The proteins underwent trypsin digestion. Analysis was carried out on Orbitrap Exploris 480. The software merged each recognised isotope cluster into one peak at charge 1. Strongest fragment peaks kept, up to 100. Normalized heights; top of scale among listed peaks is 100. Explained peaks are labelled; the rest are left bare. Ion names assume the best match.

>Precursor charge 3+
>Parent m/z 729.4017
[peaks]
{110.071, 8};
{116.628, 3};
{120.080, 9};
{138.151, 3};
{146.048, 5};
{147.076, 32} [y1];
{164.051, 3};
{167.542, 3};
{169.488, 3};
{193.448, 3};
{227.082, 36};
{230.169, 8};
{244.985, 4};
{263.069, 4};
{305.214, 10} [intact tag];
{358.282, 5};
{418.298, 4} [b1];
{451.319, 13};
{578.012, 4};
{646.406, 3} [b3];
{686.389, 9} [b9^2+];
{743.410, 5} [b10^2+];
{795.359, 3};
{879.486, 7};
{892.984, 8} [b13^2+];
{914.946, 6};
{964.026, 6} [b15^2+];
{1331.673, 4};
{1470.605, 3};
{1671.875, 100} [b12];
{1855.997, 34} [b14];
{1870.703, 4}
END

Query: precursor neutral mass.
Applying (m/z − 1.00728) × 3 yields 2185.183 Da.

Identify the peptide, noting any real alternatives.
(+304.21)-LIDC(+57.02)RPQLANEGIAAIQ (very high, 99%)

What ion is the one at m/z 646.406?
The peak at m/z 646.406 is assigned to b3, which represents the first 3 residues (LID), charge 1+.

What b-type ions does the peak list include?
b1, b3, b9, b10, b12, b13, b14 and b15.

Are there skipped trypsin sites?
None were missed.